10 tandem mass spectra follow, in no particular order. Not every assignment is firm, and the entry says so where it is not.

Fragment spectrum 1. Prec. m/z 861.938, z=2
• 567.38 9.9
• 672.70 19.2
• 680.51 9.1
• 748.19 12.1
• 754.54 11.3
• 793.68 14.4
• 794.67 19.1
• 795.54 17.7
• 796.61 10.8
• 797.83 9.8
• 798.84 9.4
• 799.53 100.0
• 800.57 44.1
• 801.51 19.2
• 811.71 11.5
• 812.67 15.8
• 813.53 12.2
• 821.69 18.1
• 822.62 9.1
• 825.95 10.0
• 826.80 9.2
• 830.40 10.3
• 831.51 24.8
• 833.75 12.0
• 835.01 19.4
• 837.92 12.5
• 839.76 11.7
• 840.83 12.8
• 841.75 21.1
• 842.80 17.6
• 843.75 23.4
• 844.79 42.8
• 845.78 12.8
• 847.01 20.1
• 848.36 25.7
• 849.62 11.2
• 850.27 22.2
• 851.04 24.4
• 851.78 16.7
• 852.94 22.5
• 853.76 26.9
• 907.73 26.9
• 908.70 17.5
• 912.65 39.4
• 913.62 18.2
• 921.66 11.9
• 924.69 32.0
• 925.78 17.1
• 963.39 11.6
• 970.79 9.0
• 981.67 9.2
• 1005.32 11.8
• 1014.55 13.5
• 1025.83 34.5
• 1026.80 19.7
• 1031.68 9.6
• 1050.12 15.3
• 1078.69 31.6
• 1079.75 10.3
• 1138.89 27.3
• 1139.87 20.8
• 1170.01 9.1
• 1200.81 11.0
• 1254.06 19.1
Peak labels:
- y_7, 799.53
- y_8 +L, 912.65
- y_9 +L, 1025.83
- y_10 +I, 1138.89
- b_8, 924.69
- b_5-H2O, 567.38
- b_6-H2O, 680.51
- y_7 M+1, 800.57
- y_8 M+1, 913.62
- b_8 M+1, 925.78
- y_9 M+1, 1026.80
- y_10 M+1, 1139.87
Assignment: ENNQVILLPEGDEPR, 90%
Share of listed intensity explained: 31%
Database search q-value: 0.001
Measured neutral mass: 1721.861 Da

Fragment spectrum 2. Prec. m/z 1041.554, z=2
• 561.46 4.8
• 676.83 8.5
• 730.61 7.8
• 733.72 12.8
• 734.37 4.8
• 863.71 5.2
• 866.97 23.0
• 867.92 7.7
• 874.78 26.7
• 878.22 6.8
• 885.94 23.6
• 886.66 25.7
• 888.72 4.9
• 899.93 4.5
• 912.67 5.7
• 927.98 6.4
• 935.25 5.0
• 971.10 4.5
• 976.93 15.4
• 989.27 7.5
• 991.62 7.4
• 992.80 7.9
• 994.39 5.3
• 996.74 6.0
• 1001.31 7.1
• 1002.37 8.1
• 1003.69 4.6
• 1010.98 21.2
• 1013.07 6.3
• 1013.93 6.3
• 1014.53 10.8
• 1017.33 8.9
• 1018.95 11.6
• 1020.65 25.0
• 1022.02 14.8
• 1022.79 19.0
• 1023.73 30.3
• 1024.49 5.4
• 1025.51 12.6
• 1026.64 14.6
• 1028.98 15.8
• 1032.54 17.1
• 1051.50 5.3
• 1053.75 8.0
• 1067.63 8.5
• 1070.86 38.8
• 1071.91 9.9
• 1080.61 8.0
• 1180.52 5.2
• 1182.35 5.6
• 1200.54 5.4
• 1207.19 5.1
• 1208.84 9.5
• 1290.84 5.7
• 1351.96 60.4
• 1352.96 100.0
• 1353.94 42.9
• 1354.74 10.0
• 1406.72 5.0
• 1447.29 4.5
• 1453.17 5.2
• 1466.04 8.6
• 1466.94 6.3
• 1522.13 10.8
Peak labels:
- y_5, 561.46
- y_8 +PTD, 874.78
- y_10 +PV, 1070.86
- y_13 +PGK, 1352.96
- y_14 +L, 1466.04
- y_14^2, 733.72
- y_17^2 +SSD, 878.22
- y_18^2 +V, 927.98
- b_7, 730.61
- b_12, 1208.84
- b_15 +PTD, 1522.13
- y_10-NH3, 1053.75
- y_10 M+1, 1071.91
- y_13 M+1, 1353.94
- y_14 M+1, 1466.94
Assignment: EVVSSDLPGKPVPTDAITEK, 90%
Share of listed intensity explained: 35%
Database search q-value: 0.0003
Measured neutral mass: 2081.093 Da

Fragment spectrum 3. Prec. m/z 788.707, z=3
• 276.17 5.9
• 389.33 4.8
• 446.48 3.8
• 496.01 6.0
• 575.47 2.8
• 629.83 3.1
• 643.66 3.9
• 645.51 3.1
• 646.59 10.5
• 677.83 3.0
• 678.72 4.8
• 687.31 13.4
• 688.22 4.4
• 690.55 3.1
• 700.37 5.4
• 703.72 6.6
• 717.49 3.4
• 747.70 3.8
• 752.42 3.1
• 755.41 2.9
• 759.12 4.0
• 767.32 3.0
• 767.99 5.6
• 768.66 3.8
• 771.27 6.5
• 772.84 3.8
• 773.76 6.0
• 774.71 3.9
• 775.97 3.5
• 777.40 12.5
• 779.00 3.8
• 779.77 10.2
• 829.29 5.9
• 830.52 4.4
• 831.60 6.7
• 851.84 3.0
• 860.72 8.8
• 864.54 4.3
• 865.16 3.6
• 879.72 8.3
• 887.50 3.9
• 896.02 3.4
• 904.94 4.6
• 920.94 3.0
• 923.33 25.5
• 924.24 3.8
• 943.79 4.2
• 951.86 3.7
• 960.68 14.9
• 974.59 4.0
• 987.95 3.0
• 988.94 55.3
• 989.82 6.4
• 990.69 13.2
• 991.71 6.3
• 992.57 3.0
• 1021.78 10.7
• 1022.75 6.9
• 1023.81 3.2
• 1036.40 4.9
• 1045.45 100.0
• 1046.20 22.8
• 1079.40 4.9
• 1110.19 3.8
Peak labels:
- y_15^2, 879.72
- y_16^2 +S, 923.33
- y_17^2 +M, 988.94
- y_18^2 +I, 1045.45
- b_2 +FQ, 276.17
- b_3 +I, 389.33
- b_9, 1079.40
Assignment: FQIMSTEEIDEHLTAISERD, 90%
Share of listed intensity explained: 39%
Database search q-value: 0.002
Measured neutral mass: 2363.099 Da

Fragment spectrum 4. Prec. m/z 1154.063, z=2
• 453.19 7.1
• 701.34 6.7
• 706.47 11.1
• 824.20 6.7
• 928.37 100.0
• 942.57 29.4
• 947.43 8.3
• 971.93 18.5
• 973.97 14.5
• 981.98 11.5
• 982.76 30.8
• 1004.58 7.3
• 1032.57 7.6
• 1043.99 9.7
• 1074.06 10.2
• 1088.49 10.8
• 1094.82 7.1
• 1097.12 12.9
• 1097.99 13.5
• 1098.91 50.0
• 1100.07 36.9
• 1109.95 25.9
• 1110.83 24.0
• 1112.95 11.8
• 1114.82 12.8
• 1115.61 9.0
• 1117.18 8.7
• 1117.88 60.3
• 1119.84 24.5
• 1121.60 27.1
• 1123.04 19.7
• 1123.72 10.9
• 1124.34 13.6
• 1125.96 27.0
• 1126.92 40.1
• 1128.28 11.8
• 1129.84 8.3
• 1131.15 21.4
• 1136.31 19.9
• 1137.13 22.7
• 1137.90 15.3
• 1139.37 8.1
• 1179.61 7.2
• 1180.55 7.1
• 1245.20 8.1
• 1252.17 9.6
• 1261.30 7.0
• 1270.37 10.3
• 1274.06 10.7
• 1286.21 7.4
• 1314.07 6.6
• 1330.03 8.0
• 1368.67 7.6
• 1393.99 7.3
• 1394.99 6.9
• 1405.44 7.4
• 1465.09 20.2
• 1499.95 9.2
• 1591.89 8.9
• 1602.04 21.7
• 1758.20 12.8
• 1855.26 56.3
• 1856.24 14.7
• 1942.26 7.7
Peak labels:
- y_6, 706.47
- y_10, 1094.82
- y_13 +GEI, 1393.99
- y_14 +A, 1465.09
- y_17 +PPV, 1758.20
- y_18 +P, 1855.26
- y_18^2, 928.37
- y_19 +S, 1942.26
- y_21^2 +DH, 1097.99
- b_4, 453.19
- b_16, 1602.04
- y_19^2 or b_10, 971.93
- y_13 M+1, 1394.99
- y_18 M+1, 1856.24
Assignment: [Acetyl]-ADHSPPPVAGEIDTTAPFESVK, 90%
Share of listed intensity explained: 28%
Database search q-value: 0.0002
Measured neutral mass: 2306.111 Da

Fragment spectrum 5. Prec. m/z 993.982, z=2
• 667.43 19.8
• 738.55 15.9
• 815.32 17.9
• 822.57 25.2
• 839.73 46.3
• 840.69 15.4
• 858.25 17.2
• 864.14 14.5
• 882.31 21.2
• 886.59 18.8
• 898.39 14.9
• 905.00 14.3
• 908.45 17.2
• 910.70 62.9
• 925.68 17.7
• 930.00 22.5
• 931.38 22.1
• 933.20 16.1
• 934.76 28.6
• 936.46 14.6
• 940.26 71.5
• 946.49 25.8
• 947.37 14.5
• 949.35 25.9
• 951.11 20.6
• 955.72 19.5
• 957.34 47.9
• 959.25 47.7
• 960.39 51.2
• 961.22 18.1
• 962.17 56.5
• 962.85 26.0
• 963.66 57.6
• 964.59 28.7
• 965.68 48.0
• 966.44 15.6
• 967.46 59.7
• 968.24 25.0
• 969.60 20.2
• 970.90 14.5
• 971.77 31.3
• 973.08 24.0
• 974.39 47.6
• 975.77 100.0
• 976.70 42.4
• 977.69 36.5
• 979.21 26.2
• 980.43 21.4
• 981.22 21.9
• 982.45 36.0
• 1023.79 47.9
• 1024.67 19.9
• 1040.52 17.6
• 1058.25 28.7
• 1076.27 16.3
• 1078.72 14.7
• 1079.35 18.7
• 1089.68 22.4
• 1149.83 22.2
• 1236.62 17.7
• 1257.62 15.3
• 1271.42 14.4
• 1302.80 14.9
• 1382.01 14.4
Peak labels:
- y_6, 667.43
- y_7 +A, 738.55
- y_8 +T, 839.73
- y_9 +A, 910.70
- y_10 +L, 1023.79
- y_18^2, 864.14
- y_8-NH3, 822.57
- b_14-H2O, 1302.80
- y_8 M+1, 840.69
- y_10 M+1, 1024.67
Assignment: LM[Oxidation]TSSAGSNVLATAGSQGYR, 90%
Share of listed intensity explained: 16%
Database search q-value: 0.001
Measured neutral mass: 1985.949 Da

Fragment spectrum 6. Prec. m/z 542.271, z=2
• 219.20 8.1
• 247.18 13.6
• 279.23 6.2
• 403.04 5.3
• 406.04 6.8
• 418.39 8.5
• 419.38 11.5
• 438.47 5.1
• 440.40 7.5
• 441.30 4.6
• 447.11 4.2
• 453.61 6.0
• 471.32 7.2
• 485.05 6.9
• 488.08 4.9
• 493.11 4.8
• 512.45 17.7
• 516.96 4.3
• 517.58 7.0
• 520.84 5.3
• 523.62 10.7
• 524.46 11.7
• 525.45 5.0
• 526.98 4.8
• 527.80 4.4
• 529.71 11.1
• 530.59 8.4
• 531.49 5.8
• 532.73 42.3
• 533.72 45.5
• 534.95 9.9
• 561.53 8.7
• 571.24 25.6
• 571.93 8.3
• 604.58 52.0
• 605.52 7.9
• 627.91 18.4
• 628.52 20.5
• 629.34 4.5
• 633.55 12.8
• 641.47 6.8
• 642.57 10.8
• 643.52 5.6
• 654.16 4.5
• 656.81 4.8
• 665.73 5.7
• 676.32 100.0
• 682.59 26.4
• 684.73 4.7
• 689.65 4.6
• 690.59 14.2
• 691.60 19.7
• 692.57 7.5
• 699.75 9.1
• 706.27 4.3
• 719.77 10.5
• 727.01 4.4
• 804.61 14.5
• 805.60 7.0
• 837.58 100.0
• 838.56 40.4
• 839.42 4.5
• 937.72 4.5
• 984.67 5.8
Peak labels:
- y_5, 561.53
- y_6 +E, 690.59
- y_7 +F, 837.58
- y_7^2, 419.38
- y_8 +F, 984.67
- y_8^2, 493.11
- b_2 +VF, 247.18
- b_4 +FE, 523.62
- b_8, 937.72
- b_6-H2O, 691.60
- a_2, 219.20
- precursor-H2O^2, 533.72
- b_6-H2O M+1, 692.57
Assignment: VFFEGEEVK, 99%
Share of listed intensity explained: 29%
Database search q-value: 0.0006
Measured neutral mass: 1082.527 Da

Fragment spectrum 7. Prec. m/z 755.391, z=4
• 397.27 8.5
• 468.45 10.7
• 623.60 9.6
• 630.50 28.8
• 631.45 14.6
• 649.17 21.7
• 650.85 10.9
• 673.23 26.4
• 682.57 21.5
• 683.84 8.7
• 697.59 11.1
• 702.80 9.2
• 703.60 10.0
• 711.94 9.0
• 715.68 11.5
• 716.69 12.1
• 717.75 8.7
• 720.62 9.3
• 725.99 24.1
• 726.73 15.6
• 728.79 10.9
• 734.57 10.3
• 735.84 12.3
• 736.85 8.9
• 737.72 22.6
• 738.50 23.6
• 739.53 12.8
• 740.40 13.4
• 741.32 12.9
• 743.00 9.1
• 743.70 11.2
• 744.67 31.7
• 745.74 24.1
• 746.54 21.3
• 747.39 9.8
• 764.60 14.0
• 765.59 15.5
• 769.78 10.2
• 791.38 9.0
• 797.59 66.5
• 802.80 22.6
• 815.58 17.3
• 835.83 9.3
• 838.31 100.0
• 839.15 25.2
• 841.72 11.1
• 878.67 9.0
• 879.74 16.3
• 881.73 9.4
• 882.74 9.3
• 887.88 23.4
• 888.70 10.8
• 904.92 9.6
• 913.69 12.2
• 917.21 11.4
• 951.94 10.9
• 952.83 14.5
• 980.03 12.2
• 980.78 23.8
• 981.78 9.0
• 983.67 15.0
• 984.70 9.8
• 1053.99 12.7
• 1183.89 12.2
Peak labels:
- y_15^2, 838.31
- y_18^2 +GQV, 980.03
- b_5, 630.50
- y_13^2 or y_6, 744.67
- b_5 M+1, 631.45
Assignment: FIQQIPSVFGQVADGVSEFKPTPEQNR, 99%
Share of listed intensity explained: 18%
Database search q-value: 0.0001
Measured neutral mass: 3017.535 Da

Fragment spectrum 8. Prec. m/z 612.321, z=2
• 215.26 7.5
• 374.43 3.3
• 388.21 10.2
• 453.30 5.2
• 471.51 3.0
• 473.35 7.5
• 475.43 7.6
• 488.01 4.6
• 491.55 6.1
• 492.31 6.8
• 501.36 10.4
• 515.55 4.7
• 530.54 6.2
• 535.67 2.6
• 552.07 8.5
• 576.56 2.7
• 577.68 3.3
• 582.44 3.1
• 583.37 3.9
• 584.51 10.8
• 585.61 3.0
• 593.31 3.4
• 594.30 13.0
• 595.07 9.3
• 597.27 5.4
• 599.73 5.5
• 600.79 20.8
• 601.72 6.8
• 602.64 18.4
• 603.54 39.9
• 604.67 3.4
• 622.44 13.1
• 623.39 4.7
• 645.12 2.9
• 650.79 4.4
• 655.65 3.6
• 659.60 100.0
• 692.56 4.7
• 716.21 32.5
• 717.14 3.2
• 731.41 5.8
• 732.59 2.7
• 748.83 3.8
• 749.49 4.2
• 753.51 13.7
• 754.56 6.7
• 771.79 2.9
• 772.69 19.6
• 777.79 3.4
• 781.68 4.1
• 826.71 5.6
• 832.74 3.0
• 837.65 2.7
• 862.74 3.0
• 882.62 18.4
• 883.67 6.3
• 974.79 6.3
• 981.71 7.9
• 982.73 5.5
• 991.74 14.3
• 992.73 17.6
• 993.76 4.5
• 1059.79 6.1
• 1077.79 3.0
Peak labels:
- y_3 +QVK, 374.43
- y_4 +T, 475.43
- y_5 +F, 622.44
- y_6 +M, 753.51
- y_7 +E, 882.62
- y_8 +V, 981.71
- b_4, 471.51
- b_6 +MF, 749.49
- b_4-H2O, 453.30
- b_5-H2O, 584.51
- b_6-H2O, 731.41
- a_2, 215.26
- precursor-H2O^2, 603.54
- b_5-H2O M+1, 585.61
- y_5 M+1, 623.39
- b_6-H2O M+1, 732.59
- y_6 M+1, 754.56
- y_7 M+1, 883.67
- y_8 M+1, 982.73
Assignment: ELVEMFTQVK, 99%
Share of listed intensity explained: 29%
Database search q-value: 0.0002
Measured neutral mass: 1222.627 Da

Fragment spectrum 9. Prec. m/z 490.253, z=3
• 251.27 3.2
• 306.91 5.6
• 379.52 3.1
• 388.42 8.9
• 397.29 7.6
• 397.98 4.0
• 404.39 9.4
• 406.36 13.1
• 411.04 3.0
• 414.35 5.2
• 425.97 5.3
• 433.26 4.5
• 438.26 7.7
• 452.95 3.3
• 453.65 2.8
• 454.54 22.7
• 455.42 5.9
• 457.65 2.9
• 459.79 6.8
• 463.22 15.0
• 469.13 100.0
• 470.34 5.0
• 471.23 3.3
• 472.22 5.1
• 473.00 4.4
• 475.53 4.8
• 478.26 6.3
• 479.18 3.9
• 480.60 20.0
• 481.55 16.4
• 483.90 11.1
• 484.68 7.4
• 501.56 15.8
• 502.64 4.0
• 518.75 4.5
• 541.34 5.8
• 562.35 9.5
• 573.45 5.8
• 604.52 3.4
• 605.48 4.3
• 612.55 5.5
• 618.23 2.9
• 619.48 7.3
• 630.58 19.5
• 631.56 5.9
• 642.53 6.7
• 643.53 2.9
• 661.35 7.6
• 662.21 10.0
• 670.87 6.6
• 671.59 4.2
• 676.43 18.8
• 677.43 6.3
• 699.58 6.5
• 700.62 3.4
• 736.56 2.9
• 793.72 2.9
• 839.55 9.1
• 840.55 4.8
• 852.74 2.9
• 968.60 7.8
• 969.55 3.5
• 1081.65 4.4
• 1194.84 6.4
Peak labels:
- y_3 +IKK, 388.42
- y_4 +L, 501.56
- y_5 +E, 630.58
- y_6 +Y, 793.72
- y_7^2 +G, 425.97
- y_8^2 +G, 454.54
- b_3 +M[Oxidation]RE, 433.26
- b_4 +E, 562.35
- b_5 +G, 619.48
- b_6 +G, 676.43
- b_7 +Y, 839.55
- b_8 +E, 968.60
- b_9 +L, 1081.65
- b_9^2, 541.34
- b_10 +I, 1194.84
- b_11^2 +K, 662.21
- y_5-H2O, 612.55
- y_4 M+1, 502.64
- y_5 M+1, 631.56
- b_6 M+1, 677.43
- b_7 M+1, 840.55
- b_8 M+1, 969.55
Assignment: M[Oxidation]REEGGYELIKK, 50% or M[Oxidation]REEGGYEIIKK, 50%
The I/L forms fit the peaks equally well.
Measured neutral mass: 1467.737 Da

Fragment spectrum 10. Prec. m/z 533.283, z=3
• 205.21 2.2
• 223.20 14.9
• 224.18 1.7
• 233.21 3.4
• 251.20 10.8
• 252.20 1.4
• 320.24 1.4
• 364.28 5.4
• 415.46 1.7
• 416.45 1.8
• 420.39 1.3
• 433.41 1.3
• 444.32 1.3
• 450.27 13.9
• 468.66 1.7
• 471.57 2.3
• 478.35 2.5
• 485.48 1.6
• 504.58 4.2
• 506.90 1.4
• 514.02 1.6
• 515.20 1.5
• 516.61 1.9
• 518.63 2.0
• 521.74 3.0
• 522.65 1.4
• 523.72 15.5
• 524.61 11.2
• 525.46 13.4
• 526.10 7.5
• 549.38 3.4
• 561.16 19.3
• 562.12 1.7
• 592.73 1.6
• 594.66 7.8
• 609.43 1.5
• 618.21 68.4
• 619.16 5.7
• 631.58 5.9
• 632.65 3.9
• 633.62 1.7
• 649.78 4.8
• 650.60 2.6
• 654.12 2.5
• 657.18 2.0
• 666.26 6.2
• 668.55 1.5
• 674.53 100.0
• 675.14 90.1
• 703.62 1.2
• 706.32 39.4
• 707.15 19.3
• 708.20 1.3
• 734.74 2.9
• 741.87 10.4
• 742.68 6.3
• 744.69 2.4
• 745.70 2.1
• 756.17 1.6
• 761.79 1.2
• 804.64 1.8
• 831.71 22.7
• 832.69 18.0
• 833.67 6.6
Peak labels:
- y_5, 631.58
- y_9^2, 525.46
- y_10^2 +A, 561.16
- y_11^2 +N, 618.21
- y_12^2 +L, 674.53
- b_2 +SY, 251.20
- b_3 +L, 364.28
- b_4 +N, 478.35
- b_5 +A, 549.38
- b_2-H2O, 233.21
- a_2, 223.20
- y_12^3 or a_4, 450.27
Assignment: SYLNAPLHAEVVER, 98%
Share of listed intensity explained: 43%
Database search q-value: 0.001
Measured neutral mass: 1596.827 Da

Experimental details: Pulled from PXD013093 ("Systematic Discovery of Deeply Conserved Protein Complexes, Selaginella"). Species: Selaginella moellendorffii. Peptides were produced with trypsin as the protease. The experiment used Orbitrap Fusion Lumos as its mass spectrometer. MS2 resolution: low (0.5 m/z tolerance).